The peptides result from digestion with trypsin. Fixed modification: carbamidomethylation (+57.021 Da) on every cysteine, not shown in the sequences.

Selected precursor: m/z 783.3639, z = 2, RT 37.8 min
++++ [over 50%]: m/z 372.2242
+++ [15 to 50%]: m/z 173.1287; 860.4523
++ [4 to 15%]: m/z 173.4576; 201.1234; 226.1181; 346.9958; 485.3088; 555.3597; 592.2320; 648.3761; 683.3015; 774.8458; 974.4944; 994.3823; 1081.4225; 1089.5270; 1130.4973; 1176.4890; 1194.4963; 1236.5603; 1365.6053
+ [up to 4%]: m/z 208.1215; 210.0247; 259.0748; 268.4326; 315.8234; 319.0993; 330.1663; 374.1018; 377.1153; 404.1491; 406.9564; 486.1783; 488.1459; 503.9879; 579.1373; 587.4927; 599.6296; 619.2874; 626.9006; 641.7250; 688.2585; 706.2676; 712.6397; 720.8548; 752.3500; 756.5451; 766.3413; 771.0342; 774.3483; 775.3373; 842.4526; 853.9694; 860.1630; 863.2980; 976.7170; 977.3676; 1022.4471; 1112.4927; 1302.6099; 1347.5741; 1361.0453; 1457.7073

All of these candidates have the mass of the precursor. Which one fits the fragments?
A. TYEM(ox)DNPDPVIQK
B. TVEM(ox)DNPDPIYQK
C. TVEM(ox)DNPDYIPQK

Best fit: C

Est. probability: 0.99
Identified fragments: a2 = 173.1287, b2 = 201.1234, internal PQ = 226.1181, b3 = 330.1663, y3 = 372.2242, internal M(ox)DN = 377.1153, y4 = 485.3088, b5 = 592.2320, y5 = 648.3761, y11^2 = 683.3015, b6-18 = 688.2585, b6 = 706.2676, p-18^2 = 774.3483, p-17^2 = 774.8458, y7-18 = 842.4526, y7 = 860.4523, y8 = 974.4944, b9 = 1081.4225, y9 = 1089.5270, b10-64 = 1130.4973, b10-18 = 1176.4890, b10 = 1194.4963, y10 = 1236.5603, y11-18 = 1347.5741, y11 = 1365.6053